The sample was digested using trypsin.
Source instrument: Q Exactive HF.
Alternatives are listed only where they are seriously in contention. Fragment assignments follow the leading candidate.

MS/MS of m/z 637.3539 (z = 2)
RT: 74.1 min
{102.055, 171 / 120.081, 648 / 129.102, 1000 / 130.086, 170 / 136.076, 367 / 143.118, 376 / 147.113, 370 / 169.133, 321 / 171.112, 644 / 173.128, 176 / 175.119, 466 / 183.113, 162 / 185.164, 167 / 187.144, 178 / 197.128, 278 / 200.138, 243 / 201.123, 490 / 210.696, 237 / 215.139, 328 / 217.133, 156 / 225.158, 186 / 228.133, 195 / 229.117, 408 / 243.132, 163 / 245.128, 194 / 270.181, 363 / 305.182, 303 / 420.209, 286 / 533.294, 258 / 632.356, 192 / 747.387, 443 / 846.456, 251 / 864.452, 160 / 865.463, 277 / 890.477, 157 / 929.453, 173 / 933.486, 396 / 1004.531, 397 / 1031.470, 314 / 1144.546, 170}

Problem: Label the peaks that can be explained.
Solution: 129.102 is y1-H2O | 171.112 is b2 | 747.387 is y7 | 1004.531 is y10 | 933.486 is y9 | 143.118 is a2 | 147.113 is y1 | 270.181 is b3 | 305.182 is y3 | 420.209 is y4 | 533.294 is y5 | 846.456 is y8 | 228.133 is GVA internal | 632.356 is y6 | 130.086 is y1-NH3

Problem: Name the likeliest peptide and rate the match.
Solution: LGVASVDVIDASK
Posterior probability: 0.99

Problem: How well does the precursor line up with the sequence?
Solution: m/z (calc) = 637.3535; error = +0.6 ppm.

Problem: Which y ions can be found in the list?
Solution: y1, y3, y4, y5, y6, y7, y8, y9 and y10.